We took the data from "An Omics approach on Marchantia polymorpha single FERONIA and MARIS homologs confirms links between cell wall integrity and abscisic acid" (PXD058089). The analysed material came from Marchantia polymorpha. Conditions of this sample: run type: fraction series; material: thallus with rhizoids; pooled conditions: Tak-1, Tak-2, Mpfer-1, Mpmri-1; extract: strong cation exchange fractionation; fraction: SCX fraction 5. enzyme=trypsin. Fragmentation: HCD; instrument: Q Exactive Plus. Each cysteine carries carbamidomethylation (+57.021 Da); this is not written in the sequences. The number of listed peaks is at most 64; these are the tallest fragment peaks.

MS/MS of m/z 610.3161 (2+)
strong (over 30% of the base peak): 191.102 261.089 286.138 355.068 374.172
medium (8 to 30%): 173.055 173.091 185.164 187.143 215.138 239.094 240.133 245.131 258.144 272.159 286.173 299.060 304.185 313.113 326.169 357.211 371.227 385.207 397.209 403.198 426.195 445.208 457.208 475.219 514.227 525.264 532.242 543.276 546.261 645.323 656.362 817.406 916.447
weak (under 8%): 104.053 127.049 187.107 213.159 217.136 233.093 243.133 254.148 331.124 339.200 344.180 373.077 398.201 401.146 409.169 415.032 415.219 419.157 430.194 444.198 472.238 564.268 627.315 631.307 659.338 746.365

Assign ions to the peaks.
191.102 y2; 304.185 y3; 564.268 y5; 173.055 b2; 286.138 b3; 385.207 b4; 472.238 b5; 543.276 b6; 656.362 b7; 916.447 b9; 173.091 y2-H2O; 286.173 y3-H2O; 415.219 y4-H2O; 546.261 y5-H2O; 659.338 y6-H2O; 817.406 y8-H2O; 525.264 b6-H2O; 258.144 a3; 357.211 a4; 185.164 int(IV-CO); 187.107 int(VS); 187.143 int(LT-CO); 213.159 int(IV); 215.138 int(LT); 217.136 int(IM-CO); 233.093 int(ME-CO); 243.133 int(EL); 245.131 int(IM); 254.148 int(SAI-H2O); 261.089 int(ME); 272.159 int(SAI); 326.169 int(ELT-H2O); 344.180 int(ELT); 371.227 int(IVSA); 374.172 int(IME); 403.198 int(SAIM); 445.208 int(AIME); 475.219 int(MELT); 104.053 immonium M

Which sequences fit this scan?
GDIVSAIMELTA
ID confidence: confident